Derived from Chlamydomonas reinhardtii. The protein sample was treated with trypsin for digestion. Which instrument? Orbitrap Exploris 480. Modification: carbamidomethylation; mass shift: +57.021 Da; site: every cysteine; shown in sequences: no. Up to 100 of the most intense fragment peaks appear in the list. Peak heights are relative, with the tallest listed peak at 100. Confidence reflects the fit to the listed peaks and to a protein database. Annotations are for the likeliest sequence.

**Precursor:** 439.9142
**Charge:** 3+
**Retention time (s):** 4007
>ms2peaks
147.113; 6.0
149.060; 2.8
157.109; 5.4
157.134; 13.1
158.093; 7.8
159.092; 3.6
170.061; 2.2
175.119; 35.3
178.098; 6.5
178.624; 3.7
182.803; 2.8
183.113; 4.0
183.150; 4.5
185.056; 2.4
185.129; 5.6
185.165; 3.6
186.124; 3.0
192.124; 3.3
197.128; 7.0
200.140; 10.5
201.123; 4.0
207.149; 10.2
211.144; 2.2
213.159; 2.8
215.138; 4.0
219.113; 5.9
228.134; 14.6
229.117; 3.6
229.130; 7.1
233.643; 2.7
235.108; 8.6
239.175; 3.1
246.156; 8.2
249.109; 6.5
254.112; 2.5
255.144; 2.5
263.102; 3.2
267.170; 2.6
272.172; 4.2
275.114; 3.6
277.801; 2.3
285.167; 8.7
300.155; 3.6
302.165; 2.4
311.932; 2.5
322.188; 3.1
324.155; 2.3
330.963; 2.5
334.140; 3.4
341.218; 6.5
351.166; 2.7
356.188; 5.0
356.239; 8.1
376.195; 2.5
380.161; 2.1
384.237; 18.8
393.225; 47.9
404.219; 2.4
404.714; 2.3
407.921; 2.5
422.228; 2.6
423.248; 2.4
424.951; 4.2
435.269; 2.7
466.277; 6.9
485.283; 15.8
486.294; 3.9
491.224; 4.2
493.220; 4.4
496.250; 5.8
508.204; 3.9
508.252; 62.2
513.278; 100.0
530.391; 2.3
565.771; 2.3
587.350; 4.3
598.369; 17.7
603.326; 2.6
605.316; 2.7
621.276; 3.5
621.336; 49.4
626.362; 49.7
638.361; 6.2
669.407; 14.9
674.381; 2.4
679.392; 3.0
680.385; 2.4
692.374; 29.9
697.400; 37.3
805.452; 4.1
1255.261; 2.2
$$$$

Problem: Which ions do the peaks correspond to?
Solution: y1 +R at 175.12 | y2 +A at 246.16 | y3 +F at 393.23 | y4 +D at 508.25 | y5 +L at 621.34 | y6 +A at 692.37 | y7 +I at 805.45 | b2 +RQ at 285.17 | b3 +V at 384.24 | b4 +E at 513.28 | b5 +I at 626.36 | b6 +A at 697.40 | y1-H2O at 157.11 | y1-NH3 at 158.09 | y2-NH3 at 229.13 | y3-NH3 at 376.20 | y4-NH3 at 491.22 | y5-H2O at 603.33 | y5-H2O²⁺ at 302.17 | b4-NH3 at 496.25 | b6-H2O at 679.39 | a3 at 356.24 | a4 at 485.28 | a5 at 598.37 | a6 at 669.41 | internal IA-CO at 157.13 | internal IA at 185.13 | internal QV-CO at 200.14 | internal VE-CO at 201.12 | internal FA at 219.11 | internal QV at 228.13 | internal VE at 229.12 | internal DF-CO at 235.11 | internal DF at 263.10 | internal ALD at 300.16 | internal DFA at 334.14

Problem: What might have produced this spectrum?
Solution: RQVEIALDFAR
ID confidence: 99%

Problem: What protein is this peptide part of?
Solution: Protein kinase domain-containing protein (CHLRE_03g168150v5, A0A2K3DWW9), residues 257 to 267.

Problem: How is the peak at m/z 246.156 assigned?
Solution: m/z 246.156, ion y2, the last 2 residues (AR), charge 1+.